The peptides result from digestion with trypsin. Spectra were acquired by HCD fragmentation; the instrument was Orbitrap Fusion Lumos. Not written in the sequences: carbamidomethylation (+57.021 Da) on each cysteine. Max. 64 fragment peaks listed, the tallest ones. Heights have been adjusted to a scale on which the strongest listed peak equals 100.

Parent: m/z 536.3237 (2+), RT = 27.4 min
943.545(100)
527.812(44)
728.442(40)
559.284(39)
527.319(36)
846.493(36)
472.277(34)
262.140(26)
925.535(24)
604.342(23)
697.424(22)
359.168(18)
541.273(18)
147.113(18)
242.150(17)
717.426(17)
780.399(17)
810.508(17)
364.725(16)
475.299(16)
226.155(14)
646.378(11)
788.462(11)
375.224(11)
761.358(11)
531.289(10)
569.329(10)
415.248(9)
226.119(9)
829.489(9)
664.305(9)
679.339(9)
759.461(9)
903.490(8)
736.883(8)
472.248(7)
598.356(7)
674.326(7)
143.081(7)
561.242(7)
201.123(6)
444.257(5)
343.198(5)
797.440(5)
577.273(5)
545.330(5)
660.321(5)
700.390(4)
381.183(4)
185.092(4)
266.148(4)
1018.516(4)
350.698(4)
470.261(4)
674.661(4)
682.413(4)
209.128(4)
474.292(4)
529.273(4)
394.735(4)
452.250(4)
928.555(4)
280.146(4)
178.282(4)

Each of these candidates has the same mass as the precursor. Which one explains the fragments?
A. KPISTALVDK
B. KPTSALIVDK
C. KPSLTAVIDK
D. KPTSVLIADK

Answer: C
Series b and y, matched ions: 13 for A, 10 for B, 16 for C and 8 for D.

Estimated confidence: confident
Fragment annotation:
147.113,y1
185.092,int PS
201.123,int SL
209.128,b2-NH3
226.155,b2
262.140,y2
375.224,y3
470.261,int PSLTA
472.277,y9^2
474.292,y4
527.319,b5
527.812,precursor-NH3^2
545.330,y5
569.329,int PSLTAV
598.356,b6
646.378,y6
697.424,b7
759.461,y7
810.508,b8
846.493,y8
925.535,b9
943.545,y9
Probably mixed in: SRDLSPPDNHLSPQNDDALETRAK, charge 5, m/z 536.07; its peaks: b3 359.168, b4 472.248, y4 475.299, b5 559.284, y5 604.342, y6 717.426, y7 788.462, y8 903.490, y9 1018.516